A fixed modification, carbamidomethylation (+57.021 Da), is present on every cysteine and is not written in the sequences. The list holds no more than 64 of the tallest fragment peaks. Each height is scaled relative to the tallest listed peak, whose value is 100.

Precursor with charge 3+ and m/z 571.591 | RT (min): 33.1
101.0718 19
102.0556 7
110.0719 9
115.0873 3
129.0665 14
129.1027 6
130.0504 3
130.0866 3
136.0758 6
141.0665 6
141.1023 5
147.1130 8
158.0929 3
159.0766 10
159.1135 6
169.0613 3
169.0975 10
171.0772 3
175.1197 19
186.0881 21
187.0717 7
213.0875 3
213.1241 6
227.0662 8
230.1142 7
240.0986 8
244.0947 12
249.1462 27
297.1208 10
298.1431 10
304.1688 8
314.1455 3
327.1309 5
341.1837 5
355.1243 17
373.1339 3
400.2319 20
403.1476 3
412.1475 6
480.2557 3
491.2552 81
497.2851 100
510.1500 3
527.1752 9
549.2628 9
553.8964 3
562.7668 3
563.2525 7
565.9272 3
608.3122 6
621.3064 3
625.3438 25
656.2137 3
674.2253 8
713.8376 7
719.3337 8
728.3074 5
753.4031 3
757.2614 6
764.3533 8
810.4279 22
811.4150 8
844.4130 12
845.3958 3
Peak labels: 497.2851 is y4, 249.1462 is y4++, 625.3438 is y5, 810.4279 is y7, 186.0881 is int QG, 400.2319 is y3, 101.0718 is Imm-Q, 175.1197 is y1, 355.1243 is b3-H2O, 244.0947 is b2, 159.0766 is int Q(deam)G-CO, 527.1752 is b5-H2O, 227.0662 is b2-NH3, 674.2253 is b6, 230.1142 is int TQ, 102.0556 is a1, 187.0717 is int Q(deam)G, 412.1475 is b4-H2O, 757.2614 is b7-H2O, 608.3122 is y5-NH3, 158.0929 is y1-NH3, 373.1339 is b3, 753.4031 is y6, 403.1476 is int GDET, 314.1455 is int QGQ, 656.2137 is b6-H2O, 480.2557 is y4-NH3
Sequence: ENQ(deam)GDETQGQQPPQR
Confidence: toss-up
Alternative assignments: EN(deam)QGDETQGQQPPQR (long shot)
Source protein: Y-box-binding protein 1 (YBX1, P67809) | Observed mass: 1711.751 Da

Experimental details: Sample: Homo sapiens. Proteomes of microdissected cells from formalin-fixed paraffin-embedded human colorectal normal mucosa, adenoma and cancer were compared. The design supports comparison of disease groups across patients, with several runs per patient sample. Sample conditions: material: colorectal tissue, microdissected cells (FFPE); clinical group: cancer. Enzyme: trypsin. Fragmentation | HCD.